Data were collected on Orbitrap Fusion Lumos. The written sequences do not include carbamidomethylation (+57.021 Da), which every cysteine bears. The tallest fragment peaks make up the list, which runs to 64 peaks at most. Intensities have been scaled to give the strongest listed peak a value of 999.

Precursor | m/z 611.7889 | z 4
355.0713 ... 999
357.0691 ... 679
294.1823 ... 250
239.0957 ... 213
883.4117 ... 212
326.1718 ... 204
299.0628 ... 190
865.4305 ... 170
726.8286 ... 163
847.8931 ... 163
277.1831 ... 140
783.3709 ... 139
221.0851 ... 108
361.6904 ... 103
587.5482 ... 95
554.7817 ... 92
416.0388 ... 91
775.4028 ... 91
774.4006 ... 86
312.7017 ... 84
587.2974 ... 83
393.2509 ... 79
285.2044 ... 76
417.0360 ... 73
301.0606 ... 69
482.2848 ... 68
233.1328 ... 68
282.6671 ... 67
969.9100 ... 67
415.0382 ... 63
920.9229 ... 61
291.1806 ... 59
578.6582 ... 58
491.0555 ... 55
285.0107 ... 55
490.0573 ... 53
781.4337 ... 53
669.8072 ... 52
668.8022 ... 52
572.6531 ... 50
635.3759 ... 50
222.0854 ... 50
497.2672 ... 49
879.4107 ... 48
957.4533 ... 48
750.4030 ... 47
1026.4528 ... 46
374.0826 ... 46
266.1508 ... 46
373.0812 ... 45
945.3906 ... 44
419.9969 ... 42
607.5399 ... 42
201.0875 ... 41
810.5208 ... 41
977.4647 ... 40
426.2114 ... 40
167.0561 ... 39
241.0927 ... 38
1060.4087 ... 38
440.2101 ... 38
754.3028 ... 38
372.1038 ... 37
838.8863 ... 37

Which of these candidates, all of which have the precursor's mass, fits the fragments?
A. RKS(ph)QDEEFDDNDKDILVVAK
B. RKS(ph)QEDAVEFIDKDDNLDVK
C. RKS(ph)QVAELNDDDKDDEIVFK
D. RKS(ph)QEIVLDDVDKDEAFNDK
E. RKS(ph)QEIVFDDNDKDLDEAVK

C (RKS(ph)QVAELNDDDKDDEIVFK). The matched b and y ions number 1 for A, 2 for B, 17 for C, 1 for D and 1 for E.

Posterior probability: 0.99
Peak annotations: y2 = 294.1823; y15++ = 883.4117; y7 = 865.4305; y12++ = 726.8286; y13++ = 783.3709; precursor-H3PO4++++ M+1 = 587.5482; y9++ = 554.7817; precursor-H3PO4++++ = 587.2974; y3 = 393.2509; b2 = 285.2044; b4-H3PO4 = 482.2848; b16++ = 969.9100; b16-H3PO4++ = 920.9229; b5-H3PO4++ = 291.1806; b7-H3PO4 = 781.4337; y11++ = 669.8072; b11++ = 668.8022; y5 = 635.3759; y8++ = 497.2672; b7 = 879.4107; y6 = 750.4030; b17++ = 1026.4528; precursor-NH3++++ = 607.5399; b17-H3PO4++ = 977.4647; b7++ = 440.2101